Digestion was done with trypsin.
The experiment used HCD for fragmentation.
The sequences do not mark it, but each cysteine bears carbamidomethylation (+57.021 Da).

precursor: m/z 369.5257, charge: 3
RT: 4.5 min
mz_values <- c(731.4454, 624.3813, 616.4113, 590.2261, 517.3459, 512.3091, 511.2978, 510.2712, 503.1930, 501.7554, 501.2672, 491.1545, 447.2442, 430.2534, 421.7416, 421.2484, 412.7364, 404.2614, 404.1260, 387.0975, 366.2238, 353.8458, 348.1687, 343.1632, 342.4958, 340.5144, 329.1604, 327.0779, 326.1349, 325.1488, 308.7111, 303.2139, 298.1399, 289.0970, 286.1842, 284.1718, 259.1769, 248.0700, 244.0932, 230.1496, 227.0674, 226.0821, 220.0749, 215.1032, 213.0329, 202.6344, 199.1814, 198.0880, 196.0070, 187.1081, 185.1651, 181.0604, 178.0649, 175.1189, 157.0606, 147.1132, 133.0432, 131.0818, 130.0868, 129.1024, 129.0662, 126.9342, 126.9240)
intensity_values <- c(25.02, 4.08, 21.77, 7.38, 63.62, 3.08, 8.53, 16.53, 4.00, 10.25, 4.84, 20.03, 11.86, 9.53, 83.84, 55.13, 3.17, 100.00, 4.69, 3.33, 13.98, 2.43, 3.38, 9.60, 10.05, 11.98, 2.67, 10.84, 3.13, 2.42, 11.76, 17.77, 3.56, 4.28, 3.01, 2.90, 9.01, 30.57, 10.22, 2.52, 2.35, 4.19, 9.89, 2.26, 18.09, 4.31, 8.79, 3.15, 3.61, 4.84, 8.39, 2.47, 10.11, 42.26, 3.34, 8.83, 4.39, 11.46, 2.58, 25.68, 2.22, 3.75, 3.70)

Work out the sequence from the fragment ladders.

Given a precursor m/z of 369.5257 and a charge of 3+, the neutral mass equals 1105.555 Da.

y ladder as read from the C-terminus, with water plus a proton (19.018) as the base:
y1 175.1189: +156.1011 = R
y2 303.2139: +128.0950 = K
y3 404.2614: +101.0475 = T
y4 517.3459: +113.0845 = L/I
y5 616.4113: +99.0654 = V
y6 731.4454: +115.0341 = D
From the last y ion up to MH+: 375.12 = an unresolved gap

b-ion series, N-terminus onward, starting at 1.007 (a proton):
b2 248.0700: +247.0627 = a gap that could be C(+57.02) + S
b4 491.1545: +243.0845 = a gap that could be D + Q, or E + N, or G + W
b5 590.2261: +99.0716 = V

Given the precursor mass, the b ion at 248.0700 and the y ion at 731.4454 break bonds that are 128.05 apart: Q

What the steps support is (247.0627 Da)QDVLTKR; they leave the rest open. Any L could be I.

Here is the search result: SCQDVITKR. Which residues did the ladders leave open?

- SC(cam): calculated 247.063, observed 247.0627
Its calculated mass is 1105.555 Da, and the precursor gives 1105.555.

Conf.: 99%
Fragment annotation:
| m/z | ion |
|---|---|
| 404.2614 | y3 |
| 421.7416 | y7-NH3²⁺ |
| 517.3459 | y4 |
| 421.2484 | y7-H2O²⁺ |
| 175.1189 | y1 |
| 248.0700 | b2 |
| 731.4454 | y6 |
| 616.4113 | y5 |
| 491.1545 | b4 |
| 303.2139 | y2 |
| 510.2712 | y8²⁺ |
| 366.2238 | y6²⁺ |
| 340.5144 | y8³⁺ |
| 308.7111 | y5²⁺ |
| 501.7554 | y8-NH3²⁺ |
| 244.0932 | QD internal |
| 220.0749 | a2 |
| 343.1632 | QDV internal |
| 430.2534 | y7²⁺ |
| 259.1769 | y4²⁺ |
| 590.2261 | b5 |
| 187.1081 | DV-CO internal |
| 501.2672 | y8-H2O²⁺ |
| 404.1260 | CQD internal |
| 133.0432 | imm. C(cam) |
| 202.6344 | y3²⁺ |
| 289.0970 | CQ internal |
| 503.1930 | CQDV internal |
| 286.1842 | y2-NH3 |
| 230.1496 | TK internal |
| 215.1032 | DV internal |